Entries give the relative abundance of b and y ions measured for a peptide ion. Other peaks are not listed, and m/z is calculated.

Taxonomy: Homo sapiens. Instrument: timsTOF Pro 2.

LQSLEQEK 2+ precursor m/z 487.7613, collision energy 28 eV
242.150	66	b2
276.155	54	y2
329.182	83	b3
404.214	119	y3
533.257	204	y4
646.341	258	y5
699.367	71	b6
733.373	999	y6
861.431	175	y7

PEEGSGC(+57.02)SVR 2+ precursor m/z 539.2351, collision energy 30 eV
356.145	173	b3
361.219	255	y3
413.167	150	b4
521.250	244	y4
578.271	470	y5
665.304	161	y6
722.325	849	y7
851.368	999	y8
980.410	838	y9

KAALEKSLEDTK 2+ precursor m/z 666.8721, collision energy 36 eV
248.160	629	y2
363.187	318	y3
384.261	444	b4
492.230	459	y4
513.303	511	b5
605.314	496	y5
641.398	67	b6
692.346	821	y6
728.430	599	b7
820.441	511	y7
841.514	303	b8
949.484	681	y8
970.557	340	b9
1062.568	740	y9
1085.584	999	b10
1133.605	207	y10
1186.631	289	b11
1204.642	363	y11

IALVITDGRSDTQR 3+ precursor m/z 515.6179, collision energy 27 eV
298.213	170	b3
404.225	215	y3
410.207	317	y7²⁺
518.244	310	y9²⁺
519.252	160	y4
574.786	484	y10²⁺
606.284	232	y5
624.321	593	y11²⁺
680.863	641	y12²⁺
716.381	999	y13²⁺
934.434	181	y8
1148.565	201	y10